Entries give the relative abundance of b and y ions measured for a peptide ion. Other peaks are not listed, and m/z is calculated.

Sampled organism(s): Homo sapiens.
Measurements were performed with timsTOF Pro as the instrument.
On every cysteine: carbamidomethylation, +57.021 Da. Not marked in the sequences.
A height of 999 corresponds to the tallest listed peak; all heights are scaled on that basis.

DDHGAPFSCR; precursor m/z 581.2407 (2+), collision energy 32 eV
368.120	562	b3
422.182	409	y3
425.142	687	b4
496.179	999	b5
569.250	513	y4
666.303	978	y5
737.340	867	y6
794.361	569	y7
931.420	513	y8
987.362	437	b9

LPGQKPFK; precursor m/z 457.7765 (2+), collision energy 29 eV
211.144	700	b2
294.181	336	y2
391.234	999	y3
396.224	495	b4
519.329	397	y4
621.372	420	b6
647.388	318	y5
704.409	794	y6
801.462	705	y7

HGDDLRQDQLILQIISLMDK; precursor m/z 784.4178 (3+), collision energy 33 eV
506.264	642	y4
589.781	967	b10(2+)
593.296	460	y5
646.323	739	b11(2+)
694.327	402	b6
702.865	525	b12(2+)
766.894	759	b13(2+)
819.464	435	y7
823.436	999	b14(2+)
923.495	383	b16(2+)
964.056	688	y16(2+)
1060.607	350	y9
1065.471	467	b9
1107.594	487	y19(2+)

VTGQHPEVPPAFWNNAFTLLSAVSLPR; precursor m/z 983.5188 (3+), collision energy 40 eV
472.288	388	y4
571.356	999	y5
620.315	611	b6
642.393	177	y6
729.425	730	y7
749.358	434	b7
780.883	940	b14(2+)
842.509	388	y8
844.960	605	y15(2+)
848.426	513	b8
918.494	250	y16(2+)
945.479	283	b9
955.594	191	y9
997.481	598	b18(2+)
1054.023	414	b19(2+)
1056.641	486	y10
1100.599	177	y20(2+)
1113.569	296	b11
1203.710	125	y11
1239.134	585	b23(2+)
1260.637	493	b12
1274.747	440	y12

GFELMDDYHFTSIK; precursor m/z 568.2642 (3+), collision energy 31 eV
334.140	403	b3
448.237	647	y7(2+)
448.277	329	y4
563.264	505	y9(2+)
595.345	437	y5
628.784	568	y10(2+)
685.326	449	y11(2+)
732.404	999	y6
749.848	624	y12(2+)
895.467	653	y7
1010.494	227	y8
1125.521	585	y9
1256.562	187	y10

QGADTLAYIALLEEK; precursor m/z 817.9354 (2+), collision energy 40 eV
372.151	416	b4
405.198	534	y3
473.199	428	b5
518.282	509	y4
586.283	577	b6
631.366	559	y5
657.320	341	b7
702.403	496	y6
815.487	391	y7
933.468	279	b9
978.551	999	y8
1004.505	434	b10
1049.588	962	y9
1117.589	397	b11
1162.672	546	y10
1263.719	360	y11
1449.784	571	y13

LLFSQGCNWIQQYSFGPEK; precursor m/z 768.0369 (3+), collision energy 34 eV
227.175	617	b2
373.208	617	y3
374.244	789	b3
430.230	537	y4
589.334	493	b5
646.356	518	b6
664.330	413	y6
806.387	487	b7
827.393	999	y7
920.429	604	b8
921.417	506	y15(2+)
955.452	475	y8
1083.510	777	y9
1106.509	598	b9
1196.595	567	y10
1219.593	265	b10

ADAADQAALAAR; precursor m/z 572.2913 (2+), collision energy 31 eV
258.108	327	b3
329.146	581	b4
430.277	339	y4
501.314	957	y5
572.231	612	b6
572.352	920	y6
643.268	515	b7
700.410	309	y7
815.437	999	y8
886.474	291	y9
969.464	54	b11

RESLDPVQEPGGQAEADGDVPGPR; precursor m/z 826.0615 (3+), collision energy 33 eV
272.172	396	y2
426.246	817	y4
486.267	371	b4
527.762	666	b9(2+)
601.294	999	b5
697.339	471	b13(2+)
711.834	434	y15(2+)
797.379	855	b15(2+)
797.415	528	b7
812.390	283	y8
925.474	415	b8
1054.516	578	b9
1083.506	276	y11
1393.671	295	b13
1422.661	804	y15

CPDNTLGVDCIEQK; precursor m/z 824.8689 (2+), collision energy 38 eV
373.118	770	b3
487.161	633	b4
517.298	488	y4
588.208	549	b5
677.329	999	y5
701.292	946	b6
758.314	976	b7
792.356	953	y6
891.424	244	y7
948.445	709	y8
1061.530	656	y9
1162.577	480	y10
1276.620	69	y11
1391.647	625	y12

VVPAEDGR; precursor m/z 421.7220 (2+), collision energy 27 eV
232.140	391	y2
347.167	242	y3
476.210	999	y4
547.247	724	y5
644.300	650	y6

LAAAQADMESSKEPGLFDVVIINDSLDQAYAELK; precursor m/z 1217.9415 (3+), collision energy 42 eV
389.239	363	y3
460.277	430	y4
526.298	330	b6
623.340	411	y5
641.325	220	b7
666.809	765	b13(2+)
683.828	999	y12(2+)
694.377	425	y6
796.912	401	y14(2+)
846.446	382	y15(2+)
895.980	411	y16(2+)
901.408	985	b9
937.463	210	y8
980.970	296	b19(2+)
988.440	96	b10
1027.028	373	y18(2+)
1030.504	598	b20(2+)
1050.547	354	y9
1087.046	511	b21(2+)
1137.579	249	y10
1143.588	526	b22(2+)
1160.607	167	y21(2+)
1203.567	325	b12
1252.606	229	y11
1258.123	449	b24(2+)
1332.610	163	b13
1366.649	296	y12
1479.724	263	b28(2+)
1479.733	469	y13
1515.242	497	b29(2+)
1696.814	339	b32(2+)

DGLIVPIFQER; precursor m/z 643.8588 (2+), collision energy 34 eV
286.140	91	b3
399.224	237	b4
432.220	49	y3
498.292	80	b5
579.289	147	y4
692.373	106	y5
708.429	41	b7
789.425	999	y6
855.497	36	b8
888.494	429	y7
983.556	29	b9
1001.578	148	y8

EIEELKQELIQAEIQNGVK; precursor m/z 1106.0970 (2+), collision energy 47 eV
417.246	344	y4
501.219	368	b4
545.304	505	y5
614.303	299	b5
742.398	149	b6
787.431	999	y7
858.468	396	y8
870.457	539	b7
986.527	126	y9
999.499	379	b8
1099.611	442	y10
1112.583	522	b9
1212.695	241	y11
1225.667	276	b10
1341.737	218	y12
1353.726	115	b11